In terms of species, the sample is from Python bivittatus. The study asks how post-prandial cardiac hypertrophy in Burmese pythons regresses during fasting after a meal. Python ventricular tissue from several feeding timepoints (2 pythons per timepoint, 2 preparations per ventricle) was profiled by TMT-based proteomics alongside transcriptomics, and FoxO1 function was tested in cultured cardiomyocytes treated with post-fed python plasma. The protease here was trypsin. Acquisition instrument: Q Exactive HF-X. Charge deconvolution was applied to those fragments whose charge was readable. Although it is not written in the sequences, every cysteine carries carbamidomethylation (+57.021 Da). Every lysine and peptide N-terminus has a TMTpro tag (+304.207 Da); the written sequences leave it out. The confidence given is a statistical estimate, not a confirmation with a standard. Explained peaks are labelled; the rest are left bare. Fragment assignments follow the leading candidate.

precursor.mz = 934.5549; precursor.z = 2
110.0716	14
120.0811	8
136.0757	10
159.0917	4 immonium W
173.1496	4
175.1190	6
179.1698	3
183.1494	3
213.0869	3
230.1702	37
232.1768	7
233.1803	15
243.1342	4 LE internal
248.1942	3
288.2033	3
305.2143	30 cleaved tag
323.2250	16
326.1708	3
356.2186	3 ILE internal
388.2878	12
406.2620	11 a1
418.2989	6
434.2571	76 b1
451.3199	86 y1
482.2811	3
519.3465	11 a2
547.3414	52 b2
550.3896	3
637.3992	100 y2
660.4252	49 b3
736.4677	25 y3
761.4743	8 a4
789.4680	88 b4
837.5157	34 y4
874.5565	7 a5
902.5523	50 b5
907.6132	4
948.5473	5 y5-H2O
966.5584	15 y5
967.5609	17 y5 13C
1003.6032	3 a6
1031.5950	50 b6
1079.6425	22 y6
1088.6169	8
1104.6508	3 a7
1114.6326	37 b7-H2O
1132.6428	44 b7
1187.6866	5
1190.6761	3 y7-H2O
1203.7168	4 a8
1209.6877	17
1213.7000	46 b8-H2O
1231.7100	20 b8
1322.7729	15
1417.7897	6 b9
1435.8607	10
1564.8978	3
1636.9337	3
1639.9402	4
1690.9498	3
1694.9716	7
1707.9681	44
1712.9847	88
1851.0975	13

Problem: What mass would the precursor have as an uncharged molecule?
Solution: 1867.095 Da [(m/z − 1.00728) × 2].

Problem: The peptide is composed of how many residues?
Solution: 10 residues long.

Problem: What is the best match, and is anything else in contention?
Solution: EILEIETVWK
Chance of being right: 99%

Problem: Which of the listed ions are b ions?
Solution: b1, b2, b3, b4, b5, b6, b7, b8 and b9.

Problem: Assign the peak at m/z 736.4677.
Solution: m/z 736.4677 is assigned as y3, that is, the last 3 residues (VWK), charge 1+.